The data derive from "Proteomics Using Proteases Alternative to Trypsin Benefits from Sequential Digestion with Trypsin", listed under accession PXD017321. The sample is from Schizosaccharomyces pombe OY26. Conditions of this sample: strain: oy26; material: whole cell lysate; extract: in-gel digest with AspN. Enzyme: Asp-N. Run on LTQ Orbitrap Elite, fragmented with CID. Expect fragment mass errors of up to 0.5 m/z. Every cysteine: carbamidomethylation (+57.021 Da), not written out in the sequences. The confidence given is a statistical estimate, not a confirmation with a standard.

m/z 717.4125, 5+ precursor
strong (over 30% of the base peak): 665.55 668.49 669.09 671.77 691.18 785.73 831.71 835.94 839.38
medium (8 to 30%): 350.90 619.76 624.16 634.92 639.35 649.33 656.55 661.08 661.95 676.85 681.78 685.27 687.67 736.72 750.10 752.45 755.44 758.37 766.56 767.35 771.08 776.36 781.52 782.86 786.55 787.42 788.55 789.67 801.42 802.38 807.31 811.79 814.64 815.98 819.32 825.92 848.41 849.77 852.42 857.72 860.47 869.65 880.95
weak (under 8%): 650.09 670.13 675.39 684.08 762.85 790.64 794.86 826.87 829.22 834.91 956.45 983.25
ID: DEPPKALEVLHTLVAQKLKKSIEEVSPQKSIK
Confidence in the match: fairly high, 90%
Calculated mass: 3582.0396 Da; Precursor mass error: -3.8 ppm; Bond coverage: 4 of 31; Order not fixed by the main ion series: D1-H11, T12-K17, L18-V25, P27-K32
Matched peaks:
785.73 → y21³⁺
787.42 → y7
788.55 → y7 iso1
857.72 → y15²⁺
350.90 → y6²⁺
983.25 → b18-H2O²⁺